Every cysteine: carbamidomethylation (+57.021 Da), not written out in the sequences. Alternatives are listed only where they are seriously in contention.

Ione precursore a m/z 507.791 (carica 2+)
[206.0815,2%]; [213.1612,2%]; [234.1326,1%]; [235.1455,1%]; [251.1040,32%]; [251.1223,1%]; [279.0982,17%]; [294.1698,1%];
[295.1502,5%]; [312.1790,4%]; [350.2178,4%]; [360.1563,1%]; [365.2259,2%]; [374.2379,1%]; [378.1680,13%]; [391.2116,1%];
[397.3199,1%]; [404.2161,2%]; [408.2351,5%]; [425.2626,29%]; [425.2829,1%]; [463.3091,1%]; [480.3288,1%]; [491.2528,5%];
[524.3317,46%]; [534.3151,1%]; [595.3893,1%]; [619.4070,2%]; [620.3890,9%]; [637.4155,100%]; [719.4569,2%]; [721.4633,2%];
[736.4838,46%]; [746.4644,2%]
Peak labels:
637.42  y5
524.33  y4
736.48  y6
251.10  a2
425.26  y3
279.10  b2
378.17  b3
620.39  y5-NH3
408.24  y3-NH3
295.15  y2-NH3
491.25  b4
350.22  int(VIH)
312.18  y2
719.46  y6-NH3
213.16  int(VL)
294.17  y2-H2O
360.16  b3-H2O
Peptide: DYVLVIHR 0.99
Molecular formula: C47H75N13O12

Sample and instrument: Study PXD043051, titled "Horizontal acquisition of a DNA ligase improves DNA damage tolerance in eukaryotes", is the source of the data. Taxon: Adineta vaga. Recorded for this sample: material: whole animal soluble protein extract. Proteins were proteolysed with trypsin. For these measurements the instrument was timsTOF Pro.